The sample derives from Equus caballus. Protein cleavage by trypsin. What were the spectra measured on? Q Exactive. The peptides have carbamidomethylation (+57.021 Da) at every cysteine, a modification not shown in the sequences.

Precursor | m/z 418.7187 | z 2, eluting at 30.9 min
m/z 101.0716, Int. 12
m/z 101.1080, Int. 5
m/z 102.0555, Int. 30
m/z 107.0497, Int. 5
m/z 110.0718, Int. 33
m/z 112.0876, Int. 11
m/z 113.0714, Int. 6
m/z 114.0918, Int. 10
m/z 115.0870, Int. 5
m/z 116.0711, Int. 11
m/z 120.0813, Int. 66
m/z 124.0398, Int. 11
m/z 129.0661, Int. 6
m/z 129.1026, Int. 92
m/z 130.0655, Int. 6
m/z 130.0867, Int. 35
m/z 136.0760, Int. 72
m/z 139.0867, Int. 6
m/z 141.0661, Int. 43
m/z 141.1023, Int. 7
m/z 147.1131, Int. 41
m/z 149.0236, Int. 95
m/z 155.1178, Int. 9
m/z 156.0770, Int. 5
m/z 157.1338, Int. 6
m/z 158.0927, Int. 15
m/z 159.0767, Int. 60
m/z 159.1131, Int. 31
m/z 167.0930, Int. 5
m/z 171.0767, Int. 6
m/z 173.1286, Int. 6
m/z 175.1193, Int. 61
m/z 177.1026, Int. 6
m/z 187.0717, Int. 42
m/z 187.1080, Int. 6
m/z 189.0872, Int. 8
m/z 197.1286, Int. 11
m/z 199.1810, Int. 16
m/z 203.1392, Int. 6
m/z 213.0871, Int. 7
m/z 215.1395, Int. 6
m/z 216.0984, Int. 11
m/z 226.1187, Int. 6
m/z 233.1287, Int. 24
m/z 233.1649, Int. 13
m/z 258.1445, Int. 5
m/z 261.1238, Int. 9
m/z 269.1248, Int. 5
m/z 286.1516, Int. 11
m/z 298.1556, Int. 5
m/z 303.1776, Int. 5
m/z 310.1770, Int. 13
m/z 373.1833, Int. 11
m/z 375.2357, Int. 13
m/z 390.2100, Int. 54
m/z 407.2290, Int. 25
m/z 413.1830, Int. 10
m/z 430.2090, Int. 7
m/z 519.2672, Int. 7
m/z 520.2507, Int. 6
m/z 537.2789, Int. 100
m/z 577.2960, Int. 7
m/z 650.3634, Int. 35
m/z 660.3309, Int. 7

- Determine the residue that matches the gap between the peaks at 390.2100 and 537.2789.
  Observed difference: 147.0689. Matching residue: phenylalanine (F). Residue mass: 147.0684.

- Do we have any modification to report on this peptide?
  No modification to report.

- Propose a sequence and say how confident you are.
  GEIFSQR, very high, 99%

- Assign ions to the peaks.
  101.0716 is immonium Q; 102.0555 is immonium E; 112.0876 is immonium R-NH3; 120.0813 is immonium F; 158.0927 is y1-NH3; 159.0767 is a2; 175.1193 is y1; 187.0717 is b2; 286.1516 is y2-NH3; 303.1776 is y2; 373.1833 is y3-NH3; 390.2100 is y3; 519.2672 is y4-H2O; 520.2507 is y4-NH3; 537.2789 is y4; 650.3634 is y5

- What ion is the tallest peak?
  m/z 537.2789 is identified as y4, representing the last 4 residues (FSQR), charge 1+.

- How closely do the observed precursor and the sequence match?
  The calculated m/z equals 418.7167; accordingly, the error equals +4.8 ppm.